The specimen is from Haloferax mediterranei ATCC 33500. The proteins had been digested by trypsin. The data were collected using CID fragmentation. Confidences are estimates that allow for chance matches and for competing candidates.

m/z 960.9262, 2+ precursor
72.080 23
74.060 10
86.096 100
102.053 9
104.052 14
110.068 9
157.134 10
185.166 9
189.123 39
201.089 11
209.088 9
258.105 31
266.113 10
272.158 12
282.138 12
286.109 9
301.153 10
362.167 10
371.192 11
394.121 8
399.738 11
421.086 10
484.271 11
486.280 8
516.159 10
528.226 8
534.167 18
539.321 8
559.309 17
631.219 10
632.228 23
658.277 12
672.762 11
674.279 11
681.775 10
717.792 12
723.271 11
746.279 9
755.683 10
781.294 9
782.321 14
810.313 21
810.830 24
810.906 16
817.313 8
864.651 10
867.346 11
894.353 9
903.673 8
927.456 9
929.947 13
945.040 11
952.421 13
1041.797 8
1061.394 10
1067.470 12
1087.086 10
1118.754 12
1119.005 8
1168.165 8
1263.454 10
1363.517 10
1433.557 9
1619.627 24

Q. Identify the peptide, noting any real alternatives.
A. ESSDDPSVEDMAVAEGILG
Estimated confidence: very strong, 99%

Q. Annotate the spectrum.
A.
imm. V: 72.080
imm. L/I: 86.096
imm. M: 104.052
y2+: 189.123
int AEG: 258.105
int AVAE: 371.192
b5-H2O+: 516.159
int PSVED: 528.226
b5+: 534.167
y6+: 559.309
b6+: 631.219
b8+: 817.313
p-NH3++: 952.421
b10+: 1061.394
b12+: 1263.454
b14+: 1433.557
b16+: 1619.627